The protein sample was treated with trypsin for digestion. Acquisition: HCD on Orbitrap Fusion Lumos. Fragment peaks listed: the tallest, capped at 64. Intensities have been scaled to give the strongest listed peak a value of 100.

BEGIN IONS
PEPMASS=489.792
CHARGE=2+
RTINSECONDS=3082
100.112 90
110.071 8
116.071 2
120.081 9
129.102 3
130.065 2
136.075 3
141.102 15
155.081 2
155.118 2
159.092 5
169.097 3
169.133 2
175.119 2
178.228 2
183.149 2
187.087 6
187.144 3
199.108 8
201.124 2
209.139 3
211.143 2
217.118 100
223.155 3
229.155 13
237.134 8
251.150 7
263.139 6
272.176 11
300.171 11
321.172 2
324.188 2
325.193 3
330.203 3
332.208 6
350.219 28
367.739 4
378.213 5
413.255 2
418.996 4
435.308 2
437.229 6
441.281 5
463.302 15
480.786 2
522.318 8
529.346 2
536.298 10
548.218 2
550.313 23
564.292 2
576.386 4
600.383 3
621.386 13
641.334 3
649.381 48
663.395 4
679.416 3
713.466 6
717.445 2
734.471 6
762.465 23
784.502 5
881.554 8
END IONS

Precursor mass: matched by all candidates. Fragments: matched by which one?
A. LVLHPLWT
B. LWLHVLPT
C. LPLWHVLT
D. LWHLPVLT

Option B. In terms of matched b and y ions, the counts are 1 for A, 9 for B, 2 for C and 5 for D.

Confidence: good
Fragment matches:
m/z 110.071: immonium H
m/z 159.092: immonium W
m/z 183.149: LP-CO internal
m/z 199.108: y2-H2O
m/z 209.139: HV-CO internal
m/z 211.143: LP internal
m/z 217.118: y2
m/z 223.155: LH-CO internal
m/z 237.134: HV internal
m/z 251.150: LH internal
m/z 272.176: a2
m/z 300.171: b2
m/z 325.193: b5²⁺
m/z 330.203: y3
m/z 350.219: LHV internal
m/z 413.255: b3
m/z 437.229: WLH internal
m/z 463.302: LHVL internal
m/z 480.786: parent-H2O²⁺
m/z 522.318: a4
m/z 536.298: WLHV internal
m/z 550.313: b4
m/z 621.386: a5
m/z 649.381: b5
m/z 679.416: y6
m/z 734.471: a6
m/z 762.465: b6